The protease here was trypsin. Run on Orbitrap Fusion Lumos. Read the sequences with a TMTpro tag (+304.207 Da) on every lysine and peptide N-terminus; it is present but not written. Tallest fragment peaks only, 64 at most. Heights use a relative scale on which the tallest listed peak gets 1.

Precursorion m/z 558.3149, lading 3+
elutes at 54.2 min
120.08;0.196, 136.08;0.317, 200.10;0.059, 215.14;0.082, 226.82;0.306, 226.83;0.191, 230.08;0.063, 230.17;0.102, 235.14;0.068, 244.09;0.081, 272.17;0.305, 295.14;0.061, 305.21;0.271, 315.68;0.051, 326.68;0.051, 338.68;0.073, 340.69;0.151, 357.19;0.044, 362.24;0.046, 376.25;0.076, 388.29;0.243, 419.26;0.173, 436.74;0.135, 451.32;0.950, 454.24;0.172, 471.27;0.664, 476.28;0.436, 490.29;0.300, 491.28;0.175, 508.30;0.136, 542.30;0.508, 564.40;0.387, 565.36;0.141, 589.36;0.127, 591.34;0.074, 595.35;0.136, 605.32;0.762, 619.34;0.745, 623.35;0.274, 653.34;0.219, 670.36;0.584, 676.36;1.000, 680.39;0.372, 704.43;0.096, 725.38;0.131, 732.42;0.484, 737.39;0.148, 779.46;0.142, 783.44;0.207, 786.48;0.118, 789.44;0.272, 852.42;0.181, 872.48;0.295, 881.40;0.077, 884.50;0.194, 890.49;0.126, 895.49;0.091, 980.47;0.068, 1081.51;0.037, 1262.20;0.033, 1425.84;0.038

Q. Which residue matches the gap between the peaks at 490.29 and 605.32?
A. They sit 115.03 apart, and that matches aspartate (D) (residue mass 115.03).

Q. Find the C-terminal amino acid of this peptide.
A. Arginine [R].

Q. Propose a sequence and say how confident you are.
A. NADALTLQAPAQR - 0.99

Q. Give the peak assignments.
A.
471.27 y4
542.30 y5
670.36 y6
783.44 y7
884.50 y8
419.26 b1
490.29 b2
605.32 b3
676.36 b4
789.44 b5
890.49 b6
357.19 y3-NH3
454.24 y4-NH3
653.34 y6-NH3
872.48 b6-H2O
200.10 internal QA
215.14 internal LT
305.21 whole tag
Probably co-isolated: GGGFGGDQELK [z=3] - y1 451.32, b3 476.28, y2 564.40, b4 623.35, b6 737.39, b7 852.42, b8 980.47